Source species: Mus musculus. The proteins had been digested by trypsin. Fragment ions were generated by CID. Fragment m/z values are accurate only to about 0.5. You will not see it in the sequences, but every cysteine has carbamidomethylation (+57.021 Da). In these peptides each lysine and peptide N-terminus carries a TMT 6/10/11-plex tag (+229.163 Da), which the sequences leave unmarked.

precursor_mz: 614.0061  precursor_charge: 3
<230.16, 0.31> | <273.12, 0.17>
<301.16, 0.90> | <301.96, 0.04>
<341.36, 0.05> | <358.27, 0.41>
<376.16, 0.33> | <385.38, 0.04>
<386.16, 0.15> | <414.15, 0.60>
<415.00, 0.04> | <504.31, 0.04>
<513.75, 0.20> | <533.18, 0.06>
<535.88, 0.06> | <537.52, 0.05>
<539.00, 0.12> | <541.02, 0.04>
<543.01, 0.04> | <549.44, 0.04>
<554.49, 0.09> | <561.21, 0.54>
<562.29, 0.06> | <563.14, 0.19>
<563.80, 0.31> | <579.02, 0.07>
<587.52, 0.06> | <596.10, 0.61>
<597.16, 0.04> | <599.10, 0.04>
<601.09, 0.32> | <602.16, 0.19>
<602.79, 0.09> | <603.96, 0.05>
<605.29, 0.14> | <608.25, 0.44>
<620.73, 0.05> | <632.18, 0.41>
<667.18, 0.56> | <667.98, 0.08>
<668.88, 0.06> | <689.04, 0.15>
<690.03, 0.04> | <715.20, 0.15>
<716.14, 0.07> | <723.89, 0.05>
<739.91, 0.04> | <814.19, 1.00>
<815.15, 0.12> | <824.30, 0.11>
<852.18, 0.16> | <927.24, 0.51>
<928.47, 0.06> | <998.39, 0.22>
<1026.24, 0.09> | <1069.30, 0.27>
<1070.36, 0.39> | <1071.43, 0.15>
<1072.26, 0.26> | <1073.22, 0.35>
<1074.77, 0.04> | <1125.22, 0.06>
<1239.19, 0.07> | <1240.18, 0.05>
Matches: {"FTVYDNGVNPQK": 0.90}
Calculated monoisotopic mass: 1838.9932 Da
Intensity explained: 31%
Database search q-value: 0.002
From protein: Tubby protein (Tub, P50586)
Taxon: Mus musculus
Measured neutral mass: 1838.996 Da
Order not fixed by the main ion series: F1-V3, Y4-G7, P10-Q11
Assignments: 376.16 y1, 601.09 y3, 301.16 y3^2, 715.20 y4, 814.19 y5, 632.18 y9^2, 1026.24 b7, 513.75 b7^2, 1125.22 b8, 563.14 b8^2, 554.49 b8-18^2 or b8-17^2, 716.14 y4+i, 815.15 y5+i